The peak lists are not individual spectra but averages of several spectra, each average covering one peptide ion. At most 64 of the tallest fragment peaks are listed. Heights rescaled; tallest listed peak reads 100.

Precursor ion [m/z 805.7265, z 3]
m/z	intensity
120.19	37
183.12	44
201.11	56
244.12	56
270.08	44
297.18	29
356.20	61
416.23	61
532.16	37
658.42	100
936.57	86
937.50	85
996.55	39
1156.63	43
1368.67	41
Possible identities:
#1 GGSTVIAFAQDPDGYMFELIQR 0.60
#2 anything else 0.40
Marked peaks: 416.23 (y3+), 658.42 (y5+), 936.57 (y7+), 1156.63 (y9+), 1368.67 (y11+), 120.19 (imm F)

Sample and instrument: The material is from Zea mays. Ion dissociation was performed by HCD. Fragment m/z values are accurate only to about 0.5.